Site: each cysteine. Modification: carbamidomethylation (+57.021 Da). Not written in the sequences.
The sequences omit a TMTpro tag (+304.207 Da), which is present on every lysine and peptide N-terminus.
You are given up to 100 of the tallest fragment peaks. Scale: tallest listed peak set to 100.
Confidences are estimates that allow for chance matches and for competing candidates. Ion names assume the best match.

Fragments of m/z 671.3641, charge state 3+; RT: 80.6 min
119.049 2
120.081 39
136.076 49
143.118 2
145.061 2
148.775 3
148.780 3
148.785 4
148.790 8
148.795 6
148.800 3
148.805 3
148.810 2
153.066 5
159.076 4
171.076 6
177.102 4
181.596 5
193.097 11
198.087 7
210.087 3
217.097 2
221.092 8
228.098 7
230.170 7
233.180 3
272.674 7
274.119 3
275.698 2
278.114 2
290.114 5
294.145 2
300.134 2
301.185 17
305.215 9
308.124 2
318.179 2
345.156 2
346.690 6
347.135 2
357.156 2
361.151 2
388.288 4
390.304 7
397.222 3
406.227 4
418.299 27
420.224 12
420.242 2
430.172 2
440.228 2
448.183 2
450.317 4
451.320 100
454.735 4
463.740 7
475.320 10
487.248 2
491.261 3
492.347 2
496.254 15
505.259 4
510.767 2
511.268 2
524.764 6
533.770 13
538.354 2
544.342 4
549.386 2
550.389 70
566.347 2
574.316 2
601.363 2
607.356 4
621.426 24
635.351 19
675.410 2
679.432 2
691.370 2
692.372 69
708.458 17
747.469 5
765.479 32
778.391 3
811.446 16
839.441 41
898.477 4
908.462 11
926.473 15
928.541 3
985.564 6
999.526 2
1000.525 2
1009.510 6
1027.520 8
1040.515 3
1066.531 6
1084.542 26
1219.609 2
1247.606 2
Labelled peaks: y1 451.320, y2 550.389, y2^2 275.698, y3 621.426, y4 708.458, y5 765.479, y6 928.541, y7 985.564, b1 418.299, b2 475.320, b3 635.351, b4 692.372, b5 839.441, b6 926.473, b7 1027.520, b8 1084.542, b9 1247.606, y5-H2O 747.469, b6-H2O 908.462, b7-H2O 1009.510, b8-H2O 1066.531, a1 390.304, a3 607.356, a5 811.446, a6 898.477, a7 999.526, a9 1219.609, GS internal 145.061, TG internal 159.076, GY-CO internal 193.097, GY internal 221.092, GYG internal 278.114, YGS-H2O internal 290.114, YGS internal 308.124, F immonium 120.081, Y immonium 136.076, tag ion 305.215, a7 isotope 1000.525
Possible identities:
  IGCGFSTGYGSAVK | 99%
Mods: only the fixed ones; Calculated mass: 2011.0694 Da; Share of listed intensity explained: 72%; Bond coverage: 13 of 13; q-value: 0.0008; Protein match: Alcohol dehydrogenase 1 (Adh1, P00329); Neutral mass: 2011.070 Da; Residues the ladder does not order: none

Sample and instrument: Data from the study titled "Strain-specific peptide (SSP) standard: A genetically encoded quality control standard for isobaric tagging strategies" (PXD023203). The sample analysed here came from Mus musculus. Mouse liver proteins digested with trypsin, peptides labelled with TMTpro 16-plex, pooled 1:1 across channels, C18 SPE; Orbitrap Eclipse LC-MS with hrMS2, SPS-MS3 or RTS-MS3 acquisition, with or without FAIMS. Experimental condition: material: liver; mixed channels: liver from 8 mouse strains (129S1/SvImJ, A/J, C57BL/6J, CAST/EiJ, NOD/ShiLtJ, NZO/HlLtJ, PWK/PhJ, WSB/EiJ). Digestion protease: trypsin. The peptide ions were fragmented by HCD; the mass spectrometer was Orbitrap Eclipse.